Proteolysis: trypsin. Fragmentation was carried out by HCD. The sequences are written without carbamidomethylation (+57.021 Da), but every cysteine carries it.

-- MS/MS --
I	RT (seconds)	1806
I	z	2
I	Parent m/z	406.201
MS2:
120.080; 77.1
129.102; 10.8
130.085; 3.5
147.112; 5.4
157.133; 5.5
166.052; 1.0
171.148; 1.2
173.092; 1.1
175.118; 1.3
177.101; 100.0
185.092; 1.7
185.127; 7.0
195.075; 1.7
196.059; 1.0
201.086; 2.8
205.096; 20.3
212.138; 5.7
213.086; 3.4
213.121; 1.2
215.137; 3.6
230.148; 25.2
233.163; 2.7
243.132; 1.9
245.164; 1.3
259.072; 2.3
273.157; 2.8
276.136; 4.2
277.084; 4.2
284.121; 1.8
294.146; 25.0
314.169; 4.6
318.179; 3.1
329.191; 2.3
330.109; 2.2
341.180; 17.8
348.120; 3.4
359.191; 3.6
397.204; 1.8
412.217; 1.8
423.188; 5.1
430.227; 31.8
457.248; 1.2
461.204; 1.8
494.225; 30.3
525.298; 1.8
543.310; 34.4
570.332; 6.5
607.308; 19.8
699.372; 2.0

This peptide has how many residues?
It contains 7 residues.

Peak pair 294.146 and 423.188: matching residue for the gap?
Delta = 129.042; match: glutamate (E) (residue mass 129.043).

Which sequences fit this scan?
* GFLAEM(ox)K (prob. 99%)

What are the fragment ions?
immonium F = 120.080; y1-H2O = 129.102; y1-NH3 = 130.085; y1 = 147.112; LA-CO internal = 157.133; AE-CO internal = 173.092; a2 = 177.101; LA internal = 185.127; AE internal = 201.086; b2 = 205.096; y2-CH4SO = 230.148; EM(ox)-H2O internal = 259.072; y2-H2O = 276.136; EM(ox) internal = 277.084; y2 = 294.146; LAE internal = 314.169; b3 = 318.179; AEM(ox)-H2O internal = 330.109; AEM(ox) internal = 348.120; y3-CH4SO = 359.191; y3 = 423.188; y4-CH4SO = 430.227; LAEM(ox) internal = 461.204; y4 = 494.225; y5-CH4SO = 543.310; y5 = 607.308

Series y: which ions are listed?
y1, y2, y3, y4 and y5.